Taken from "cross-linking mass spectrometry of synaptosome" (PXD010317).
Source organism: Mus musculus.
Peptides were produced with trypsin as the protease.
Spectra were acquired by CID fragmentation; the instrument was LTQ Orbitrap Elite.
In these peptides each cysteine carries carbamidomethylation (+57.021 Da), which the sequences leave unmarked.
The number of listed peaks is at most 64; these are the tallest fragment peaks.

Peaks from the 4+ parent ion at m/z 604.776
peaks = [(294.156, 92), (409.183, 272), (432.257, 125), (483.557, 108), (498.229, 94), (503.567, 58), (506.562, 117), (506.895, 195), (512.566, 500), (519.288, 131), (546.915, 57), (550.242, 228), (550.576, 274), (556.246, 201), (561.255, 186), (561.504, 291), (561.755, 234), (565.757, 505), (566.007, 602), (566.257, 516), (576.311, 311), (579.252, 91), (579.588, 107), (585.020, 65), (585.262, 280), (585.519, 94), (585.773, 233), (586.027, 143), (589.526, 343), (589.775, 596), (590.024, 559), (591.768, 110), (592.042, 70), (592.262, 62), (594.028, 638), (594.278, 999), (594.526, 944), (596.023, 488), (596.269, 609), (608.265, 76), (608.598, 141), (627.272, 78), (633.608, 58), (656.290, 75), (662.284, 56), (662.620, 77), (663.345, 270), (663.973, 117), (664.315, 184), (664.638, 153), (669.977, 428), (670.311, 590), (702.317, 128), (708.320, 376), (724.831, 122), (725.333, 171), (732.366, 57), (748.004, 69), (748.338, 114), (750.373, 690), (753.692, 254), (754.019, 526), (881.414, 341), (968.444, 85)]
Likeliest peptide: (+43.01)-IHDLREQMMNHSMSSGSGSLR
Conf.: probable
Other possibilities: none found
Mods: carbamylation on the N-terminus
Molecular formula: C95H158N34O34S3
Source protein: Disks large homolog 2 (Dlg2, Q91XM9)
Observed mass: 2415.075 Da
Fragment ions: 294.16 (b2), 409.18 (b3), 432.26 (y4), 483.56 (b11^3+), 512.57 (b12^3+), 519.29 (y5), 556.25 (b13^3+), 565.76 (y20^4+), 566.01 (y20^4+ isotope), 566.26 (y20^4+ 2nd isotope), 576.31 (y6), 585.26 (b14^3+), 662.28 (b17^3+), 662.62 (b17^3+ isotope), 663.35 (y7), 669.98 (y18^3+), 670.31 (y18^3+ isotope), 708.32 (y19^3+), 724.83 (b11^2+), 725.33 (b11^2+ isotope), 732.37 (y8-H2O), 748.00 (b20^3+), 748.34 (b20^3+ isotope), 750.37 (y8), 881.41 (y9), 968.44 (y10)